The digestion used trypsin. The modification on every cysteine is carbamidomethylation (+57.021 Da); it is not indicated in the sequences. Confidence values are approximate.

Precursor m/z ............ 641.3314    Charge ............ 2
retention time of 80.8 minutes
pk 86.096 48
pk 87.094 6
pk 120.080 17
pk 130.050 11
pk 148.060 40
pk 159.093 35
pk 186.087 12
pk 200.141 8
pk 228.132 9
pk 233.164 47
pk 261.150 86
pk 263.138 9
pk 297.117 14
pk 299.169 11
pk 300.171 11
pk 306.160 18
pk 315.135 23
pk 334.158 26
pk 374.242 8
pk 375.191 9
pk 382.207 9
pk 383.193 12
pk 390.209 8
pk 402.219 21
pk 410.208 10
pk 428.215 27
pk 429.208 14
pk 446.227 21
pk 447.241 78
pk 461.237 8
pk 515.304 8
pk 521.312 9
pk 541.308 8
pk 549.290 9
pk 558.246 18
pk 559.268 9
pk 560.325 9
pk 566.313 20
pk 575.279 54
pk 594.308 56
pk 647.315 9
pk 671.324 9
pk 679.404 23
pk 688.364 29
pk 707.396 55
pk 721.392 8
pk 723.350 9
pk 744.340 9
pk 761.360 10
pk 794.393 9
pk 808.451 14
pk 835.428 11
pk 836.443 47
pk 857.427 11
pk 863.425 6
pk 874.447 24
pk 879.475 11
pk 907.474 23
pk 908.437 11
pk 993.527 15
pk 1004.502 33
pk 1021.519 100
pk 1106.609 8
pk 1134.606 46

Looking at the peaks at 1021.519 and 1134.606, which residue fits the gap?
Measured gap 113.087 versus residue mass 113.084: a match to leucine or isoleucine (L/I).

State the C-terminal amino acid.
Glutamate [E].

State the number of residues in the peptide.
Residues: 10.

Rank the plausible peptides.
FLWFIEANIE
Conf.: high, 85%
Lower-ranked matches: FWLFIEANIE - very low, 15%
The order of two neighbouring residues is in doubt.

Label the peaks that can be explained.
148.06 (y_1), 261.15 (y_2), 375.19 (y_3), 446.23 (y_4), 575.28 (y_5), 688.36 (y_6), 835.43 (y_7), 447.24 (b_3), 594.31 (b_4), 707.40 (b_5), 836.44 (b_6), 907.47 (b_7), 1021.52 (b_8), 1134.61 (b_9), 130.05 (y_1-H2O), 428.22 (y_4-H2O), 429.21 (y_4-NH3), 558.25 (y_5-NH3), 671.32 (y_6-NH3), 1004.50 (b_8-NH3), 233.16 (a_2), 566.31 (a_4), 679.40 (a_5), 808.45 (a_6), 879.48 (a_7), 993.53 (a_8), 1106.61 (a_9), 186.09 (internal AN), 200.14 (internal NI-CO), 228.13 (internal NI), 297.12 (internal EAN-H2O), 299.17 (internal ANI), 300.17 (internal LW), 306.16 (internal WF-CO), 315.14 (internal EAN), 334.16 (internal WF), 390.21 (internal FIE), 461.24 (internal FIEA), 560.33 (internal LWFI), 86.10 (imm L/I), 120.08 (imm F), 159.09 (imm W)

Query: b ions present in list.
b3, b4, b5, b6, b7, b8 and b9.